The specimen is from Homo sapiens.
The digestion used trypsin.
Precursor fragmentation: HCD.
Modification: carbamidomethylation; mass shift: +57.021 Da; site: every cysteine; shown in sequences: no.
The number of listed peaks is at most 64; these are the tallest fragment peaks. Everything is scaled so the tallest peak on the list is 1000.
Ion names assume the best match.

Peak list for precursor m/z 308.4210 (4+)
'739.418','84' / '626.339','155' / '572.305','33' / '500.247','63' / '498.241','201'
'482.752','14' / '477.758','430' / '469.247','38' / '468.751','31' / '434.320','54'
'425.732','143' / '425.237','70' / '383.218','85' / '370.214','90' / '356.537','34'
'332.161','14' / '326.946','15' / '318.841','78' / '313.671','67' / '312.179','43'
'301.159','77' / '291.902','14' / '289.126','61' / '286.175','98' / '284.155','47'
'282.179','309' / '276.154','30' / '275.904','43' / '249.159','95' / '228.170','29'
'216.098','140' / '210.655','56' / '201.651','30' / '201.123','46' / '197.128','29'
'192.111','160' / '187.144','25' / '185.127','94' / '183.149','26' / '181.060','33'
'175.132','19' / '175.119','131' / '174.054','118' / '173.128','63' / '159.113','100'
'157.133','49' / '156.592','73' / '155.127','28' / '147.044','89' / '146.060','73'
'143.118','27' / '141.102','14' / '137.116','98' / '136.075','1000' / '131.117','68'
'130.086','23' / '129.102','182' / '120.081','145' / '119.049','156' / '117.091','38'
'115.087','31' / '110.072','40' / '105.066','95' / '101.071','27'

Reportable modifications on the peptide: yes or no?
No modifications to list.

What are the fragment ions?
[(101.071, "imm. Q"), (110.072, "imm. H"), (136.075, "imm. Y"), (156.592, "y2 2+"), (173.128, "internal LS-CO"), (175.119, "y1"), (192.111, "y3 2+"), (201.123, "internal LS"), (216.098, "internal SQ"), (249.159, "a2"), (312.179, "y2"), (313.671, "y5 2+"), (318.841, "y8 3+"), (356.537, "y9 3+"), (370.214, "y6 2+"), (383.218, "y3"), (425.237, "y7-H2O 2+"), (425.732, "y7-NH3 2+"), (468.751, "y8-H2O 2+"), (469.247, "y8-NH3 2+"), (477.758, "y8 2+"), (498.241, "y4"), (626.339, "y5"), (739.418, "y6")]

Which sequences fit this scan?
YLSQLKDAHR, 0.99